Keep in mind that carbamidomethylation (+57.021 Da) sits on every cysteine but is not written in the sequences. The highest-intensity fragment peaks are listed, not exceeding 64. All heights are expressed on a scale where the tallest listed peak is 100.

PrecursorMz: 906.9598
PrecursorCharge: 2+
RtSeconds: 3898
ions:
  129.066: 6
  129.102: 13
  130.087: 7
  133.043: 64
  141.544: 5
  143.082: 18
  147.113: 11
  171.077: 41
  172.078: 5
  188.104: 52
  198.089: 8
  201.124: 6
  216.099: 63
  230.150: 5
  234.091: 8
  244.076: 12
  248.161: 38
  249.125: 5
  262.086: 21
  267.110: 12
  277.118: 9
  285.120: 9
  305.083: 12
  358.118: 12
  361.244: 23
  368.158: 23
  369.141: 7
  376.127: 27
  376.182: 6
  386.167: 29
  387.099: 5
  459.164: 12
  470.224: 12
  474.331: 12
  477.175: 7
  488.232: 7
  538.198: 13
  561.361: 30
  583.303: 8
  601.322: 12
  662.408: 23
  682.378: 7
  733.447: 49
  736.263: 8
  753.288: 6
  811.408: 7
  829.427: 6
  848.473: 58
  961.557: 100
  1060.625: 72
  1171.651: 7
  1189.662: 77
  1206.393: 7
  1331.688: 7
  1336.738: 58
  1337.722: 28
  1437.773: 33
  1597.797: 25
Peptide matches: {"NTCTFEVLDATSLITK": 0.99}
PTMs: only the fixed ones
Theoretical neutral mass: 1811.8975 Da
Precursor mass error: +4.2 ppm
Matched intensity: 76%
Bond coverage: 14 of 15
Protein match: Methyltransferase domain-containing protein (SMACR_01627, A0A8S9A0M5)
Location: 91-106
Organism: Sordaria macrospora
Observed mass: 1811.905 Da
Stretches of unproven order: N1-T2
Annotation:
129.102 y1-18
130.087 y1-17
133.043 immonium C(cam)
147.113 y1
188.104 a2
198.089 b2-18
201.124 int SL
216.099 b2
230.150 y2-18
234.091 int TC-28
244.076 int TC-18
248.161 y2
249.125 int TF
262.086 int TC
277.118 int FE
358.118 b3-18
361.244 y3
376.127 b3
459.164 b4-18
474.331 y4
477.175 b4
538.198 int CTFE
561.361 y5
662.408 y6
733.447 y7
736.263 b6-17
753.288 b6
848.473 y8
961.557 y9
1060.625 y10
1171.651 y11-18
1189.662 y11
1336.738 y12
1437.773 y13

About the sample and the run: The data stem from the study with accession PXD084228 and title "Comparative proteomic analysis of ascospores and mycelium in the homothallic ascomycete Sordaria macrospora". Taxon: Sordaria macrospora. Conditions of this sample: genotype: wild type; medium: SWG medium. The digestion used trypsin. Acquired on Q Exactive HF with HCD.